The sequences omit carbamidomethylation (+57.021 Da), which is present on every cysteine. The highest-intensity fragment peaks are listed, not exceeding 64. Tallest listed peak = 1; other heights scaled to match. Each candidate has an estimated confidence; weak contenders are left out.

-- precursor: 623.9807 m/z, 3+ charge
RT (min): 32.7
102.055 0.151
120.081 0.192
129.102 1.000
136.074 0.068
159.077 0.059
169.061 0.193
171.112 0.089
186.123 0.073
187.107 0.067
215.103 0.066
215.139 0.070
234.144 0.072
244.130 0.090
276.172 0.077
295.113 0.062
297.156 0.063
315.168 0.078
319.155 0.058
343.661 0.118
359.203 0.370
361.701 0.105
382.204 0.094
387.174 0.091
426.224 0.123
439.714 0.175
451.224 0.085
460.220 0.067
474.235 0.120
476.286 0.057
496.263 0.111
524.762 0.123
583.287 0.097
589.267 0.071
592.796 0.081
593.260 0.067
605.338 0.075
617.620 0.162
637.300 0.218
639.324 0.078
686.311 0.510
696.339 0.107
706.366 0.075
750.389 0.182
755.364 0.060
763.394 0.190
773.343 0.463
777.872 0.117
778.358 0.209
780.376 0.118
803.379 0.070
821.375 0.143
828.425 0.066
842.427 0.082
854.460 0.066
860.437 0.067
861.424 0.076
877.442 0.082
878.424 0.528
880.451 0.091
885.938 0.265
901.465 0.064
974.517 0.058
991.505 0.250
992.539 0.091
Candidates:
#1 VDKFM(ox)IELDGTENKSK, probability 0.99
Elemental formula: C80H132N20O29S; Calculated monoisotopic mass: 1868.9190 Da; Mass error: +0.7 ppm; Species: Homo sapiens
Peak identities:
m/z 102.055: immonium E
m/z 120.081: immonium F
m/z 129.102: y1-H2O
m/z 187.107: a2
m/z 215.103: b2
m/z 234.144: y2
m/z 319.155: b5(2+)
m/z 382.204: y7(2+)
m/z 439.714: y8(2+)
m/z 476.286: y4
m/z 496.263: y9(2+)
m/z 637.300: b5
m/z 706.366: y6
m/z 750.389: b6
m/z 755.364: y13-H2O(2+)
m/z 763.394: y7
m/z 828.425: y14(2+)
m/z 861.424: b7-H2O
m/z 878.424: y8
m/z 885.938: y15(2+)
m/z 974.517: b8-H2O
m/z 991.505: y9

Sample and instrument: The origin of the sample is Homo sapiens. The proteins were cleaved with trypsin. Fragmentation by HCD.